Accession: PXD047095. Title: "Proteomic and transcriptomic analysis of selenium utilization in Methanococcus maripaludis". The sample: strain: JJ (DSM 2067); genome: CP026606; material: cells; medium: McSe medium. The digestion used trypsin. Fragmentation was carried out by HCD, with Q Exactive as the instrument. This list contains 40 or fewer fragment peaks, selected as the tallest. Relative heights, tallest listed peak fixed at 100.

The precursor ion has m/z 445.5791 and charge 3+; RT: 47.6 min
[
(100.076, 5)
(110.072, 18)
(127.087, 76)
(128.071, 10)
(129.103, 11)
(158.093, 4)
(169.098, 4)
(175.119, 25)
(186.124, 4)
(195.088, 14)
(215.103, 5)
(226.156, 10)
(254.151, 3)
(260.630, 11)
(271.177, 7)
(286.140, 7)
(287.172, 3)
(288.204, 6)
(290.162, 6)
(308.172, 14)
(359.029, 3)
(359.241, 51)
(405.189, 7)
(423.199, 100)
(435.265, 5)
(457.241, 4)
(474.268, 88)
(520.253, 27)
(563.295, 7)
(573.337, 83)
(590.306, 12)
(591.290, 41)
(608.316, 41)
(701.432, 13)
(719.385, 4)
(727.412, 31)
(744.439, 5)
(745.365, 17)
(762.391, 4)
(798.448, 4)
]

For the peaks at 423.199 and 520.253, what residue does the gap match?
The difference is 97.054, which corresponds to proline (P), residue mass 97.053.

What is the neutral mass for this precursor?
With 1.00728 as the proton mass, (m/z − 1.00728) × 3 = 1333.715 Da.

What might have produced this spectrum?
HGIDPAK[Carbamyl]VDAIR [high]

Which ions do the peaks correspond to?
- 110.072: immonium H
- 158.093: y1-NH3+
- 169.098: int. PA
- 175.119: y1+
- 195.088: b2+
- 215.103: int. VD
- 260.630: b5++
- 271.177: y2-NH3+
- 286.140: int. GID
- 287.172: y5++
- 288.204: y2+
- 290.162: b3-H2O+
- 308.172: b3+
- 359.241: y3+
- 405.189: b4-H2O+
- 423.199: b4+
- 457.241: y4-NH3+
- 474.268: y4+
- 520.253: b5+
- 563.295: a6+
- 573.337: y5+
- 591.290: b6+
- 727.412: y6-NH3+
- 744.439: y6+
- 745.365: b7-NH3+
- 762.391: b7+
- 798.448: y7-NH3+

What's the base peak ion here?
The peak at m/z 423.199 is assigned to b4+, which represents the first 4 residues (HGID), charge 1+.